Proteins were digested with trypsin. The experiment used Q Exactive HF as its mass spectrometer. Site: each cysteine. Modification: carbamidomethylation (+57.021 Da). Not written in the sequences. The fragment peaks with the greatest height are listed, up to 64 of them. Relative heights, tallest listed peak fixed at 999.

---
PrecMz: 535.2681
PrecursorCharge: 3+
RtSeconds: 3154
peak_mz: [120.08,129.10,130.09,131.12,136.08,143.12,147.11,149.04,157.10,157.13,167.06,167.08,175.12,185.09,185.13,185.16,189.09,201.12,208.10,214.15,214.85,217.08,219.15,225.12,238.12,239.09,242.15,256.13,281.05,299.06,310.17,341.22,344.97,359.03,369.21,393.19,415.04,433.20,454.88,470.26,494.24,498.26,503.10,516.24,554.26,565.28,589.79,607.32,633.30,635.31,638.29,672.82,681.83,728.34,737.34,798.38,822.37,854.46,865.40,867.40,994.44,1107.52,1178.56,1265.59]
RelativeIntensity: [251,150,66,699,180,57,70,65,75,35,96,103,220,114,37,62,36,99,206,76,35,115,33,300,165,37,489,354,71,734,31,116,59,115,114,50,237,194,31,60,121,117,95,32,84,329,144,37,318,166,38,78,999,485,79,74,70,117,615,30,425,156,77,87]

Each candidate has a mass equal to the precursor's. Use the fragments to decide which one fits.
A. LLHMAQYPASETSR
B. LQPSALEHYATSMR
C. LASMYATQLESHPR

Answer: B (LQPSALEHYATSMR). The b and y ions that match come to 1 for A, 16 for B and 2 for C.

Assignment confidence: 99%
Peaks accounted for:
m/z 136.08: immonium Y
m/z 157.10: PS-CO internal
m/z 157.13: AL-CO internal
m/z 167.08: PS-H2O internal
m/z 175.12: y_1
m/z 185.09: PS internal
m/z 185.13: AL internal
m/z 189.09: TS internal
m/z 214.15: a_2
m/z 225.12: b_2-NH3
m/z 238.12: PSA-H2O internal
m/z 242.15: b_2
m/z 256.13: PSA internal
m/z 369.21: PSAL internal
m/z 393.19: y_3
m/z 433.20: y_7++
m/z 454.88: y_12+++
m/z 494.24: y_4
m/z 498.26: PSALE internal
m/z 554.26: y_9++
m/z 565.28: y_5
m/z 589.79: y_10++
m/z 633.30: y_11++
m/z 635.31: PSALEH internal
m/z 672.82: y_12-H2O++
m/z 681.83: y_12++
m/z 728.34: y_6
m/z 737.34: y_13-NH3++
m/z 865.40: y_7
m/z 994.44: y_8
m/z 1107.52: y_9
m/z 1178.56: y_10
m/z 1265.59: y_11